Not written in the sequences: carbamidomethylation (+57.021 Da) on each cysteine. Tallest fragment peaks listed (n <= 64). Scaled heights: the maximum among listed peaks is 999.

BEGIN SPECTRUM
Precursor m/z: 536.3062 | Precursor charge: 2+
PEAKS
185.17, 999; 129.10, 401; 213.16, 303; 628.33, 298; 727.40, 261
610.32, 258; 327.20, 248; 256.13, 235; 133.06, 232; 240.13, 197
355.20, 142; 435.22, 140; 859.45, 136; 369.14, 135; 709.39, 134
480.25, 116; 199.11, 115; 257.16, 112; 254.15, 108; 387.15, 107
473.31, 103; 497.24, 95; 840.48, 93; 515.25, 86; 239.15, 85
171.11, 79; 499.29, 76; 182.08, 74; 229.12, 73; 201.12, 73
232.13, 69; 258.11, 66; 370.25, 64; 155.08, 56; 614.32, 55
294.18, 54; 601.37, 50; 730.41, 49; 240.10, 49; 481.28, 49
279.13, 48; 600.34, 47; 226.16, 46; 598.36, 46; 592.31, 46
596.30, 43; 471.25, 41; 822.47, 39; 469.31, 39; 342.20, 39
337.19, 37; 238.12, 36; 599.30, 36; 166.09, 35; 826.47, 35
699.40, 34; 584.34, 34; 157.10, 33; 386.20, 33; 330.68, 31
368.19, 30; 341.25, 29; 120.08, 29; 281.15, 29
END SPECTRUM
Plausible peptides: {"LVEEQKIVN": 0.99}
Modified residues: none
Chemical formula: C47H82N12O16
Matched intensity: 52%
Bond coverage: 7 of 8
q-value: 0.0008
From protein: Large ribosomal subunit protein eL34 (rpl-34, A3QMC5)
Protein positions: 94-102
Taxon: Caenorhabditis elegans
Measured neutral mass: 1070.598 Da
Specificity: one end was not made by the enzyme
Order taken from the database: L1-V2
What each peak is: 133.06: y1, 232.13: y2, 473.31: y4, 601.37: y5, 730.41: y6, 859.45: y7, 213.16: b2, 342.20: b3, 471.25: b4, 599.30: b5, 727.40: b6, 840.48: b7, 327.20: y3-H2O, 584.34: y5-NH3, 709.39: b6-H2O, 355.20: b6-H2O(2+), 822.47: b7-H2O, 185.17: a2, 699.40: a6, 341.25: int. KIV, 368.19: int. EQK-H2O, 369.14: int. EEQ-H2O, 370.25: int. QKI, 386.20: int. EQK, 387.15: int. EEQ, 469.31: int. QKIV, 499.29: int. EQKI, 515.25: int. EEQK

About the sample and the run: The material is from Caenorhabditis elegans. Conditions of this sample: strain: syp-4::ha(ie29); gfp::cosa-1(meIs8); genotype: HA-tagged SYP-4, GFP-tagged COSA-1; material: meiotic nuclei from germline; time: young adult (48 hours after L1); medium: peptone-enriched nematode growth medium with E. coli OP50; treatment: bait: anti-HA antibody (SYP-4::HA); extract: anti-HA immunoprecipitation, in-gel digestion. Proteolysis was carried out with chymotrypsin.